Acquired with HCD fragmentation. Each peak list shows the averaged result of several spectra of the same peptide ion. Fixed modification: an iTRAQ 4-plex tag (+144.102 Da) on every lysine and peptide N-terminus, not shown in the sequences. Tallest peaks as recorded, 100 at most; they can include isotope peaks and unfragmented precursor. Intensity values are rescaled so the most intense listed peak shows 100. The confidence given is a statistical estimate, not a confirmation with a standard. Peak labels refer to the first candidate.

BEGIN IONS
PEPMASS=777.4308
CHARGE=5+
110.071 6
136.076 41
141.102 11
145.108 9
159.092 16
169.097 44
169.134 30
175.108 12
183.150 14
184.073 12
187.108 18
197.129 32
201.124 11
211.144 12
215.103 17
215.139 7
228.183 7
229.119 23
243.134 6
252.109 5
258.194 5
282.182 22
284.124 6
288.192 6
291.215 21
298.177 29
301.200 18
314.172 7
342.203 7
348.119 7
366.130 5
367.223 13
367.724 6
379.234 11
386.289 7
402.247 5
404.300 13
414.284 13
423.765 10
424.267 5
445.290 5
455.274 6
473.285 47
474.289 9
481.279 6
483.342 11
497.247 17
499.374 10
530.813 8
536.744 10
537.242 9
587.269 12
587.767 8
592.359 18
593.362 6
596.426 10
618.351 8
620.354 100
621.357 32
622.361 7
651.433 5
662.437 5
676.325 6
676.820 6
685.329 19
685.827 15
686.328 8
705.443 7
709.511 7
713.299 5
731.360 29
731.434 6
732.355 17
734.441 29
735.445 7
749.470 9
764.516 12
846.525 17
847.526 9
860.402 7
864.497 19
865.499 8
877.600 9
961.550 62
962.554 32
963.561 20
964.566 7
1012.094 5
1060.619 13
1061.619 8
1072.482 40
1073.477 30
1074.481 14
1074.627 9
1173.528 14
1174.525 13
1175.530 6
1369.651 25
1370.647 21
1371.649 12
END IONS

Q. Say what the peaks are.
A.
y4: 497.247
y6: 731.360
y7: 860.402
y9: 1072.482
y9 2+: 536.744
y10: 1173.528
y10 2+: 587.269
y12: 1369.651
y12 2+: 685.329
b1: 258.194
b3: 473.285
b4: 620.354
b6: 846.525
b7: 961.550
b8: 1060.619
b15 2+: 1012.094
y2-NH3: 229.119
y12-H2O 2+: 676.325
y12-NH3 2+: 676.820
b3-H2O: 455.274
a3: 445.290
a4: 592.359
int PA-CO: 141.102
int PA: 169.097
int PV-CO: 169.134
int PI-CO: 183.150
int DV-CO: 187.108
int PV: 197.129
int VT: 201.124
int PI: 211.144
int DV: 215.103
int HN: 252.109
int IPA: 282.182
int PVT: 298.177
int DVV: 314.172
int LID: 342.203
int DSY-H2O: 348.119
int DSY: 366.130
int PIPA: 379.234
int IK: 386.289
int IKP: 483.342
int IIK: 499.374
int IIKP: 596.426
int YIIK: 662.437
int PDEPHH: 713.299
immonium H: 110.071
immonium Y: 136.076
tag ion: 145.108
b3 13C: 474.289
y9 2+ 13C: 537.242
y10 2+ 13C: 587.767
a4 13C: 593.362
b4 13C: 621.357
b4 13C2: 622.361
y12 2+ 13C: 685.827
y12 2+ 13C2: 686.328
y6 13C: 732.355
b6 13C: 847.526
b7 13C: 962.554
b7 13C2: 963.561
b7 13C3: 964.566
b8 13C: 1061.619
y9 13C: 1073.477
y9 13C2: 1074.481
y10 13C: 1174.525
y10 13C2: 1175.530
y12 13C: 1370.647
y12 13C2: 1371.649

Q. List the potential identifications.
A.
  ISQFLIDVVDSYIIKPIPALPVTPDEPHHNNI (0.99)